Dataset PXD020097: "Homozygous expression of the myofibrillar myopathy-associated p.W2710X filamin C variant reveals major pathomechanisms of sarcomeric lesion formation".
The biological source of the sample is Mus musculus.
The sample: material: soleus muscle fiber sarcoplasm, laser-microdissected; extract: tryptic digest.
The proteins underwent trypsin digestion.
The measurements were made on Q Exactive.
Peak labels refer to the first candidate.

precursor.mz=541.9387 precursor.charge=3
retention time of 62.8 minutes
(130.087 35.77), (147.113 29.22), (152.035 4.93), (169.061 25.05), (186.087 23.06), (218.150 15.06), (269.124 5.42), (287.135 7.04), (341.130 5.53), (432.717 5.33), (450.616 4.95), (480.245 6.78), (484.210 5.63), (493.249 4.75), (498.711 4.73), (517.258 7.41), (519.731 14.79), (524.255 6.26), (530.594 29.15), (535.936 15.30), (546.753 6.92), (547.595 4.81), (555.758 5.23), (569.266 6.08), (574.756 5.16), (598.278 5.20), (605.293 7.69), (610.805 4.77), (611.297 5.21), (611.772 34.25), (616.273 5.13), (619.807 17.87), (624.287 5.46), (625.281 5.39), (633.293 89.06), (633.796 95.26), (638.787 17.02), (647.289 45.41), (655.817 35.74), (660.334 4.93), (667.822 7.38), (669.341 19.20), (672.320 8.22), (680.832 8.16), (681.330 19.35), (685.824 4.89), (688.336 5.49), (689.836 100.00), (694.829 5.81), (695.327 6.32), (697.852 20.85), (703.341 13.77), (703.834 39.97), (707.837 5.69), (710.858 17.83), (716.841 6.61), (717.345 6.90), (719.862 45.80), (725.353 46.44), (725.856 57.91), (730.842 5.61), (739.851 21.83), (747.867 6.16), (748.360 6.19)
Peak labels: 147.113: y1 +K, 218.150: y2 +A, 619.807: y12++, 669.341: y13++ +V, 719.862: y14++ +T, 480.245: y14+++, 186.087: b2 +GQ, 287.135: b3 +T, 130.087: y1-NH3, 610.805: y12-H2O++, 611.297: y12-NH3++, 660.334: y13-H2O++, 710.858: y14-H2O++, 169.061: b2-NH3, 269.124: b3-H2O, 535.936: precursor-H2O+++
Call: GQTVEQVTNAVGALAK and a calcium ion in place of two protons (+37.947 Da), position not fixed by the fragments 40%